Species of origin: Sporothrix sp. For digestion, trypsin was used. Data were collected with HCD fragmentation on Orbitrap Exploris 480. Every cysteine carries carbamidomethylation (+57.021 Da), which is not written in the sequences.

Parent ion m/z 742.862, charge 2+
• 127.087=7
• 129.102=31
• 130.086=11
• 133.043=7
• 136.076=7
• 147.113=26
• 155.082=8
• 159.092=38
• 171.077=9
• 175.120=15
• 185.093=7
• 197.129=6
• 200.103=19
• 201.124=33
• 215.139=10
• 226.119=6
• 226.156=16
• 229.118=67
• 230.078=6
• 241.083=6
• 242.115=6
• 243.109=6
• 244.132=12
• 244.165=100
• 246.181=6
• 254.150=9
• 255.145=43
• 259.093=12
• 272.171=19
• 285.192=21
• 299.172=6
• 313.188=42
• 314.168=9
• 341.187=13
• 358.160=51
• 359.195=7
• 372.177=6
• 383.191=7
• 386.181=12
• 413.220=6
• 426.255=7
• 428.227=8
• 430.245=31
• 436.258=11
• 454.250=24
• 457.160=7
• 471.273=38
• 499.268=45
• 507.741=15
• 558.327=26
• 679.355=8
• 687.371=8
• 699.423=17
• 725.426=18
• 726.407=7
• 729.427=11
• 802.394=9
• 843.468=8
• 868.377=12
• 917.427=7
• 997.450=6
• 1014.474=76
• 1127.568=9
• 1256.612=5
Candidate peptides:
- VEELPDDEPTNVK, 99%
Mods: none
Formula: C63H101N15O26
Explained intensity: 35%
Protein match: Nascent polypeptide-associated complex subunit alpha (EGD2, A0ABP0D4B8)
Neutral mass: 1483.709 Da
Residues whose order the peaks leave open: V1-E2, P9-N11
Ions assigned: y1-H2O = 129.102, y1-NH3 = 130.086, y1 = 147.113, a2 = 201.124, b2 = 229.118, y2 = 246.181, b3 = 358.160, internal-EEL = 372.177, internal-PDDE = 457.160, y9^2 = 507.741, y5 = 558.327, y6 = 687.371, y7 = 802.394, y8 = 917.427, y9-NH3 = 997.450, y9 = 1014.474, y10 = 1127.568, y11 = 1256.612